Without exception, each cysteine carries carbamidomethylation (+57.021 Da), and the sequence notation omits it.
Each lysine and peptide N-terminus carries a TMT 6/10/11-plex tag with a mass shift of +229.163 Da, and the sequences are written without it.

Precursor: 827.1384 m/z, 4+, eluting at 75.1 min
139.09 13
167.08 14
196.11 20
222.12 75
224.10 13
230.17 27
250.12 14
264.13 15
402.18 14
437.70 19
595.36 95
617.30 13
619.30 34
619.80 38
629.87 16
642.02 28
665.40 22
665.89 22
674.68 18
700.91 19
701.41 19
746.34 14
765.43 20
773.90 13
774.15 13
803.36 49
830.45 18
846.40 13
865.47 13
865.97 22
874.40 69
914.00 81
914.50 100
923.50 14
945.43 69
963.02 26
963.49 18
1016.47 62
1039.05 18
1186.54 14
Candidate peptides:
* EEEEGAAATS[+79.9663]PPAEEAAS[+79.9663]PEKETK (probable, 90%)
Elemental formula: C125[13C]12H222N29[15N]3O57P2
Explained intensity: 65%
Bond coverage: 8 of 23
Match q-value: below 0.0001
Protein's organism: Mus musculus
Precursor neutral mass: 3304.524 Da
Fragment ions: {"230.17": "intact tag", "595.36": "y6++", "617.30": "b3", "629.87": "y7-H3PO4++", "665.40": "y8-H3PO4++", "665.89": "y8-H3PO4++ M+1", "674.68": "y14+++", "700.91": "y9-H3PO4++", "701.41": "y9-H3PO4++ M+1", "746.34": "b4", "765.43": "y10-H3PO4++", "803.36": "b5", "846.40": "a6", "865.47": "y12-H3PO4++", "865.97": "y12-H3PO4++ M+1", "874.40": "b6", "914.00": "y13-H3PO4++", "914.50": "y13-H3PO4++ M+1", "945.43": "b7", "1016.47": "b8", "1186.54": "b10-H3PO4"}

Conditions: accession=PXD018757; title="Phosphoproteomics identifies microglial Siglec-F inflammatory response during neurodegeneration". Sample from Mus musculus. Sample details: method: TMT labelled, phosphopeptide enrichment, LC-MS/MS. The proteins underwent trypsin digestion. Dissociation method: HCD.